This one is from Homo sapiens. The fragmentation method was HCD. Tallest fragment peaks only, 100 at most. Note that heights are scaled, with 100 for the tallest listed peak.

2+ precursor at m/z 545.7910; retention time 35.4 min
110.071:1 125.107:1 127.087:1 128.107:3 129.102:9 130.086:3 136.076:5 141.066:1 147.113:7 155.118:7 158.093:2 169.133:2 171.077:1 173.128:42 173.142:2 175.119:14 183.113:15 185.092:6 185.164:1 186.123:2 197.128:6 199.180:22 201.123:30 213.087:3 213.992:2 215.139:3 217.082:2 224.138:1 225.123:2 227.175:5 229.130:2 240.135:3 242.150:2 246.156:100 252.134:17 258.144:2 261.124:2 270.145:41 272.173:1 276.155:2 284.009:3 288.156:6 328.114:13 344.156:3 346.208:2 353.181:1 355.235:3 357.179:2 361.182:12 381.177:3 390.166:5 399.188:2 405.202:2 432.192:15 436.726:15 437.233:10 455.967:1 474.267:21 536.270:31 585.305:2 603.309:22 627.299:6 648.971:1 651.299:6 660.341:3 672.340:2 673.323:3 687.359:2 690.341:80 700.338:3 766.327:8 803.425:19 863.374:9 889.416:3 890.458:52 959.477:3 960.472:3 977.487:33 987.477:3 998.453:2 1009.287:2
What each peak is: 175.119: y1 +R, 246.156: y2 +A, 361.182: y3 +D, 474.267: y4 +I, 603.309: y5 +E, 690.341: y6 +S, 803.425: y7 +L, 890.458: y8 +S, 977.487: y9 +S, 201.123: b2 +IS, 288.156: b3 +S, 158.093: y1-NH3, 229.130: y2-NH3, 344.156: y3-NH3, 585.305: y5-H2O, 436.726: y8-H2O²⁺, 959.477: y9-H2O, 183.113: b2-H2O, 270.145: b3-H2O, 173.128: a2, 217.082: internal-SE
ID: ISSLSEIDAR (prob. 0.99)
Molecular formula: C45H79N13O18
Theoretical neutral mass: 1089.5666 Da
Explained intensity: 65%
Bonds covered: 9 of 9
From protein: Protein mab-21-like 2 (MAB21L2, Q9Y586)
Residues: 53-62
Precursor neutral mass: 1089.567 Da
Stretches of unproven order: none